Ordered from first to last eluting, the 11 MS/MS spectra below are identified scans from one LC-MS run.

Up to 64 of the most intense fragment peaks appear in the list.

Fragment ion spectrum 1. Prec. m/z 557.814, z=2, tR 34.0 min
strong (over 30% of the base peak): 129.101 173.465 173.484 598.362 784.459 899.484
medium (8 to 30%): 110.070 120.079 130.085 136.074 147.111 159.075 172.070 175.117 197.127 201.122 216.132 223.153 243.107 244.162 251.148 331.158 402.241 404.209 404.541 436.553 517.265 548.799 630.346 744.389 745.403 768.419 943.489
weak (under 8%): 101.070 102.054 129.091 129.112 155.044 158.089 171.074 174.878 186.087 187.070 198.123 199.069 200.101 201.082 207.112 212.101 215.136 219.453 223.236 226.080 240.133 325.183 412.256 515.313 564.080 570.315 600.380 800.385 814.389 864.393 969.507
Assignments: [(175.117, "y1 +R"), (598.362, "y5"), (784.459, "y7 +SV"), (899.484, "y8 +D"), (216.132, "b2 +SK"), (331.158, "b3 +D"), (158.089, "y1-NH3"), (198.123, "b2-H2O"), (548.799, "precursor-H2O²⁺"), (325.183, "internal PNL"), (129.112, "imm R")]
Putative peptide: SKDSVPNLVR
Estimated confidence: 0.90
Close rivals: none found

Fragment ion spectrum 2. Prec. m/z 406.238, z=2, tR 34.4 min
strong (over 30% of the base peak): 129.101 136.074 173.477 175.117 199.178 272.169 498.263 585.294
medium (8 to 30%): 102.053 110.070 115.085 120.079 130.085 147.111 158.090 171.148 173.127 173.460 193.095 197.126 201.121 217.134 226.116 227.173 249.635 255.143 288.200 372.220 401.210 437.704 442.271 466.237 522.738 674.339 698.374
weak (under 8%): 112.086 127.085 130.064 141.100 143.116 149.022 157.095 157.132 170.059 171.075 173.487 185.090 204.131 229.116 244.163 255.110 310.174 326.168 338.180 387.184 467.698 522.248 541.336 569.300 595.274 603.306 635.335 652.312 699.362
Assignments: [(175.117, "y1 +R"), (272.169, "y2 +P"), (401.210, "y3 +E"), (498.263, "y4 +P"), (249.635, "y4²⁺"), (585.294, "y5 +S"), (698.374, "y6 +L"), (227.173, "b2 +LL"), (158.090, "y1-NH3"), (255.143, "y2-NH3"), (199.178, "a2"), (157.095, "internal SP-CO"), (173.127, "internal LS-CO"), (185.090, "internal SP"), (201.121, "internal LS"), (102.053, "imm E"), (112.086, "imm R-NH3")]
Putative peptide: LLSPEPR
Estimated confidence: 0.99
Close rivals: none found

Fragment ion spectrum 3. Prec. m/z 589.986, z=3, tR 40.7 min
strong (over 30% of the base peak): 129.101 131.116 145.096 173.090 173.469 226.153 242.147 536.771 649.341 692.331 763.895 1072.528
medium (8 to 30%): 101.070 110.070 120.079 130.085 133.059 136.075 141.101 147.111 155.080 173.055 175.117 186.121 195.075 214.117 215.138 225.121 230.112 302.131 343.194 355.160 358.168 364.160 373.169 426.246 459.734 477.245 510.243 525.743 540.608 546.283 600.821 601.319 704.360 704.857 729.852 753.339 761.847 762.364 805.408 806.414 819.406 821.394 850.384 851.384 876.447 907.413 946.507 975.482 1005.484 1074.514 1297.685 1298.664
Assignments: [(175.117, "y1 +R"), (459.734, "y8²⁺"), (975.482, "y9 +G"), (1072.528, "y10 +P"), (536.771, "y10²⁺"), (600.821, "y11²⁺ +K"), (1297.685, "y12 +P"), (649.341, "y12²⁺"), (763.895, "y14²⁺ +TQ"), (242.147, "b2 +LQ"), (343.194, "b3 +T"), (704.360, "y13-H2O²⁺"), (704.857, "y13-NH3²⁺"), (819.406, "y15-NH3²⁺"), (225.121, "b2-NH3"), (358.168, "internal QTQ"), (101.070, "imm Q"), (136.075, "imm Y"), (601.319, "y11²⁺ isotope")]
Putative peptide: LQTQPKPGPGESPLYR
Estimated confidence: 0.99
Close rivals: none found

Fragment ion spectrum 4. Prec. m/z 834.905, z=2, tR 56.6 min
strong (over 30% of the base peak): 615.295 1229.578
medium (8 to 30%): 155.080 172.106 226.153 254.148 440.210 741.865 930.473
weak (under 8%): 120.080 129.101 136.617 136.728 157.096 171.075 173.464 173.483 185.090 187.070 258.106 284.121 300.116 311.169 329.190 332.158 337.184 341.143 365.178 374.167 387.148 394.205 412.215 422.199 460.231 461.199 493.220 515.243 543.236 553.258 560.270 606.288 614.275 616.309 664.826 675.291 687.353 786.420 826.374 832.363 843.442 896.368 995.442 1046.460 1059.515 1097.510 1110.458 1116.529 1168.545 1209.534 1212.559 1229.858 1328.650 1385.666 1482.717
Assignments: [(329.190, "y3 +GPR"), (460.231, "y4 +M"), (687.353, "y7 +AGV"), (786.420, "y8 +V"), (843.442, "y9 +G"), (930.473, "y10 +S"), (1059.515, "y11 +E"), (1116.529, "y12 +G"), (1229.578, "y13 +P[Oxidation]"), (615.295, "y13²⁺"), (1328.650, "y14 +V"), (664.826, "y14²⁺"), (1385.666, "y15 +G"), (1482.717, "y16 +P"), (741.865, "y16²⁺"), (187.070, "b2 +GE"), (284.121, "b3 +P"), (341.143, "b4 +G"), (440.210, "b5 +V"), (553.258, "b6 +P[Oxidation]"), (1212.559, "y13-NH3"), (606.288, "y13-H2O²⁺"), (422.199, "b5-H2O"), (412.215, "a5"), (826.374, "precursor-NH3²⁺"), (129.101, "internal GV-CO"), (155.080, "internal PG"), (157.096, "internal GV"), (171.075, "internal P[Oxidation]G"), (254.148, "internal PGV"), (300.116, "internal P[Oxidation]GE"), (387.148, "internal P[Oxidation]GES"), (543.236, "internal P[Oxidation]GESGV")]
Putative peptide: GEPGVP[Oxidation]GESGVAGVMGPR
Estimated confidence: 0.99
Close rivals: none found

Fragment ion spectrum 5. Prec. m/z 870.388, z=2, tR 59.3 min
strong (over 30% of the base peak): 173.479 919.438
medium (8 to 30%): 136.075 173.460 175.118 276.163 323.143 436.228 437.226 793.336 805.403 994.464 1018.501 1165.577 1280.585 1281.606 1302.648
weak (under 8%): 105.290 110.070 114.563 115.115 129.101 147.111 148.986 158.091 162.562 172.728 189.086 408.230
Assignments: [(175.118, "y1 +R"), (276.163, "y2 +T"), (805.403, "y7"), (919.438, "y8 +N"), (1018.501, "y9 +V"), (1165.577, "y10 +F"), (1280.585, "y11 +D"), (158.091, "y1-NH3"), (189.086, "a2")]
Putative peptide: SENEDFVNSDDIVTR
Estimated confidence: 0.90
Close rivals: none found

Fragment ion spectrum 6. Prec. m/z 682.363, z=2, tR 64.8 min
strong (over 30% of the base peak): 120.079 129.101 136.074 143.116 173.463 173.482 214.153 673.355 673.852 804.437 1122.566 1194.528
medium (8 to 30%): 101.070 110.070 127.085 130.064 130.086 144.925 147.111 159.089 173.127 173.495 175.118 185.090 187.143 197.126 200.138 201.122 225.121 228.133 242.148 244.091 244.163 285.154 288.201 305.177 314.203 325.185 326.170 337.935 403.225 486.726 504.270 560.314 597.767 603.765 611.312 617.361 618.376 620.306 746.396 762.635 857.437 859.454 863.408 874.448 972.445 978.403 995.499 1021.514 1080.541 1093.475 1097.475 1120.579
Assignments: [(147.111, "y1 +K"), (305.177, "y3 +SA"), (504.270, "y5 +AQ"), (617.361, "y6 +I"), (746.396, "y7 +E"), (874.448, "y8 +Q"), (1021.514, "y9 +F"), (1122.566, "y10 +T"), (242.148, "b2 +QL"), (129.101, "y1-H2O"), (130.086, "y1-NH3"), (200.138, "y2-H2O"), (201.122, "y2-NH3"), (857.437, "y8-NH3"), (225.121, "b2-NH3"), (325.185, "b3-H2O"), (326.170, "b3-NH3"), (101.070, "a1"), (214.153, "a2"), (673.355, "precursor-H2O²⁺"), (673.852, "precursor-NH3²⁺"), (120.079, "imm F")]
Putative peptide: QLTFQEIAQSAK
Estimated confidence: 0.99
Close rivals: none found

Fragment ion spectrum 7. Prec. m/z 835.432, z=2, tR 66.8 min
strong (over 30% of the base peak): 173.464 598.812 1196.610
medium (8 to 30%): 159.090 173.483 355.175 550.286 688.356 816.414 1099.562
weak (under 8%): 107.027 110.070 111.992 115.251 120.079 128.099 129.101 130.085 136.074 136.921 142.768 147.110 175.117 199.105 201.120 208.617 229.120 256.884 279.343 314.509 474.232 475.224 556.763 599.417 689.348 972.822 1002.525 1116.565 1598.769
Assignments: [(175.117, "y1 +R"), (688.356, "y6"), (816.414, "y7 +Q"), (1099.562, "y10 +PSV"), (550.286, "y10²⁺"), (1196.610, "y11 +P"), (598.812, "y11²⁺"), (474.232, "b4"), (355.175, "b3-H2O"), (199.105, "internal TP"), (201.120, "internal IS"), (159.090, "imm W")]
Putative peptide: VSWTPPSVQPSEISR
Estimated confidence: 0.90
Close rivals: none found

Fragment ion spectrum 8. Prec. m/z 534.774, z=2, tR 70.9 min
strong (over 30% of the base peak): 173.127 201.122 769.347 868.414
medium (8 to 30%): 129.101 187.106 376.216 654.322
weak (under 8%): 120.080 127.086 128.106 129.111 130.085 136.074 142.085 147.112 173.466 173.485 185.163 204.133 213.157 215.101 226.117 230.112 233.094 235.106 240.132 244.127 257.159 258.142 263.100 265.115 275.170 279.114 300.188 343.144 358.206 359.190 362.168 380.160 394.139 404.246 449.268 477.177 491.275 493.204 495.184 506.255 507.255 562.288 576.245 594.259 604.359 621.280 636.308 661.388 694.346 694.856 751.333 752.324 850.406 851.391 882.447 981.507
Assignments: [(147.112, "y1 +K"), (275.170, "y2 +Q"), (376.216, "y3 +T"), (507.255, "y4 +M"), (654.322, "y5 +F"), (769.347, "y6 +D"), (868.414, "y7 +V"), (981.507, "y8 +L"), (201.122, "b2 +SL"), (300.188, "b3 +V"), (562.288, "b5 +DF"), (129.101, "y1-H2O"), (130.085, "y1-NH3"), (257.159, "y2-H2O"), (258.142, "y2-NH3"), (358.206, "y3-H2O"), (359.190, "y3-NH3"), (636.308, "y5-H2O"), (751.333, "y6-H2O"), (752.324, "y6-NH3"), (850.406, "y7-H2O"), (851.391, "y7-NH3"), (173.127, "a2"), (185.163, "internal LV-CO"), (187.106, "internal VD-CO"), (213.157, "internal LV"), (215.101, "internal VD"), (230.112, "internal TQ"), (233.094, "internal MT"), (235.106, "internal DF-CO"), (263.100, "internal DF"), (279.114, "internal FM"), (362.168, "internal VDF"), (380.160, "internal FMT"), (394.139, "internal DFM"), (493.204, "internal VDFM"), (495.184, "internal DFMT"), (120.080, "imm F")]
Putative peptide: SLVDFMTQK
Estimated confidence: 0.99
Close rivals: none found

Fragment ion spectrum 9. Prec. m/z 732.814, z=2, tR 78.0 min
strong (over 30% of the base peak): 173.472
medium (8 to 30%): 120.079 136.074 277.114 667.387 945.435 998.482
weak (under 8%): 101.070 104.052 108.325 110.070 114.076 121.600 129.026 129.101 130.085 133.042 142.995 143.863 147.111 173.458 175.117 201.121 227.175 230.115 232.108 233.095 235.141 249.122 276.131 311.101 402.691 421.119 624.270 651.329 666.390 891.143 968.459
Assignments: [(147.111, "y1 +K"), (651.329, "y5"), (945.435, "y7 +YM"), (421.119, "b3 +MEC[Carbamidomethyl]"), (129.101, "y1-H2O"), (130.085, "y1-NH3"), (233.095, "a2"), (104.052, "imm M"), (120.079, "imm F"), (133.042, "imm C(cam)"), (136.074, "imm Y")]
Putative peptide: MEC[Carbamidomethyl]VYMEDFIK
Estimated confidence: 0.90
Close rivals: none found

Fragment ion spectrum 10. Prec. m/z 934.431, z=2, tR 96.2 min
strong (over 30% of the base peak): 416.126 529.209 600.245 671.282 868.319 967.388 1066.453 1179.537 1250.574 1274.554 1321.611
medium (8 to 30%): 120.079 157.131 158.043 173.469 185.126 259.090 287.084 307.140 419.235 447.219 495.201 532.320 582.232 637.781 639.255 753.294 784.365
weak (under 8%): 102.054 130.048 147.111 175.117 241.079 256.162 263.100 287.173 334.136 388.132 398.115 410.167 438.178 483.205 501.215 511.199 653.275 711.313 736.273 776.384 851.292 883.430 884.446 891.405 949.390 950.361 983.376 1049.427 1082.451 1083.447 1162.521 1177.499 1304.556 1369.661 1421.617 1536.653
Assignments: [(175.117, "y1 +R"), (419.235, "y3 +PF"), (532.320, "y4 +L"), (776.384, "y6 +ED"), (891.405, "y7 +D"), (1177.499, "y10 +GND"), (1274.554, "y11 +P"), (637.781, "y11²⁺"), (1421.617, "y12 +F"), (711.313, "y12²⁺"), (1536.653, "y13 +D"), (185.126, "b2 +AL"), (447.219, "b4 +FD"), (157.131, "a2"), (102.054, "imm E"), (120.079, "imm F")]
Putative peptide: ALFDFPGNDDEDLPFR
Estimated confidence: 0.90
Close rivals: none found

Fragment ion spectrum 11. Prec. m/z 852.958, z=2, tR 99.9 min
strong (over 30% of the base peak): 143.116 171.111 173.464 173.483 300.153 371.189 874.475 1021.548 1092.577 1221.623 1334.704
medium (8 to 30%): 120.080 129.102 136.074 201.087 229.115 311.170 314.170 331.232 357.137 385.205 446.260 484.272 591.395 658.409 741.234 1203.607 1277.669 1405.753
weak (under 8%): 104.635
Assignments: [(331.232, "y3 +AIK"), (446.260, "y4 +D"), (658.409, "y6 +VI"), (874.475, "y8 +TD"), (1021.548, "y9 +F"), (1092.577, "y10 +A"), (1221.623, "y11 +E"), (1334.704, "y12 +I"), (1405.753, "y13 +A"), (171.111, "b2 +AV"), (300.153, "b3 +E"), (371.189, "b4 +A"), (484.272, "b5 +I"), (129.102, "y1-H2O"), (1203.607, "y11-H2O"), (143.116, "a2"), (201.087, "internal EA"), (229.115, "internal VE"), (314.170, "internal EAI"), (385.205, "internal AIEA"), (120.080, "imm F")]
Putative peptide: AVEAIEAFTDVIDAIK
Estimated confidence: 0.99
Close rivals: none found

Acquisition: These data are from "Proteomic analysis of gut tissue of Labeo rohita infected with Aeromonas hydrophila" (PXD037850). The sample is from Labeo rohita. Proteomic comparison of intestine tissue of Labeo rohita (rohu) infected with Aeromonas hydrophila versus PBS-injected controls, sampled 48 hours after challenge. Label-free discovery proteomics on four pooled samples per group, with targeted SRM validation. Experimental condition: material: intestine tissue; treatment: vehicle (PBS injection); time: 48 hours post infection. The sample was digested using trypsin. Data were collected with HCD fragmentation on Orbitrap Fusion.